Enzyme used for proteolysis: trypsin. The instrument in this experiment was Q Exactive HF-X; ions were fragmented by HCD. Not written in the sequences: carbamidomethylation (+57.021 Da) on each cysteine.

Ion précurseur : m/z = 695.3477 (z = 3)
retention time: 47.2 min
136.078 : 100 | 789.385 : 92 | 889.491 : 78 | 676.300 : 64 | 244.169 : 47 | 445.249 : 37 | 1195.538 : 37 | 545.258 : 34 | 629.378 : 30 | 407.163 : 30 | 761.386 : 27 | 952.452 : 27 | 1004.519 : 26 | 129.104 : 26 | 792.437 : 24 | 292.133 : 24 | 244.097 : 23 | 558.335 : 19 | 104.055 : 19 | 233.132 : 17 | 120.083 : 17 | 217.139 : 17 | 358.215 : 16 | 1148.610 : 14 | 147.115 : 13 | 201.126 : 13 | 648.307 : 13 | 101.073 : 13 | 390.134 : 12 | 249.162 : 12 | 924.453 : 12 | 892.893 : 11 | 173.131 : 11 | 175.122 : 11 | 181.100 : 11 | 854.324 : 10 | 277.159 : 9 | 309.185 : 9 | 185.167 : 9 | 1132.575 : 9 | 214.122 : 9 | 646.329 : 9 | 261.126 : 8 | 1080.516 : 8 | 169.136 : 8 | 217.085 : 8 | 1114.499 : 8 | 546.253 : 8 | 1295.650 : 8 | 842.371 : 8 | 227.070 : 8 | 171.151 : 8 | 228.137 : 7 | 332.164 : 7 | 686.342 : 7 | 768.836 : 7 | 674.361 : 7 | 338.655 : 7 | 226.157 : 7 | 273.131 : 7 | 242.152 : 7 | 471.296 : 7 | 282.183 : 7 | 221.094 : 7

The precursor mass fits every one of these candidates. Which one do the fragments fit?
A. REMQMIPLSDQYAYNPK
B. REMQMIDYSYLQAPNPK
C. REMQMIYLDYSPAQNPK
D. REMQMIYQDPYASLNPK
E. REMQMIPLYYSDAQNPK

D, which is REMQMIYQDPYASLNPK. Count of matched b and y ions: 10 for A, 11 for B, 12 for C, 19 for D and 10 for E.

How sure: 99%
Peak annotations: 101.073 imm. Q, 104.055 imm. M, 129.104 y1-H2O+, 136.078 imm. Y, 147.115 y1+, 173.131 int SL-CO, 201.126 int SL, 226.157 y2-H2O+, 228.137 int LN, 233.132 int PY-CO, 244.097 int QD, 244.169 y2+, 249.162 int IY-CO, 261.126 int PY, 273.131 b4++, 277.159 int IY, 292.133 int YQ, 332.164 int PYA, 338.655 b5++, 358.215 y3+, 407.163 int YQD, 445.249 y8++, 471.296 y4+, 545.258 b4+, 558.335 y5+, 629.378 y6+, 646.329 int PYASLN, 648.307 a5+, 676.300 b5+, 761.386 y13-H2O++, 789.385 b6+, 792.437 y7+, 889.491 y8+, 924.453 a7+, 952.452 b7+, 1004.519 y9+, 1080.516 b8+, 1132.575 y10+, 1195.538 b9+, 1295.650 y11+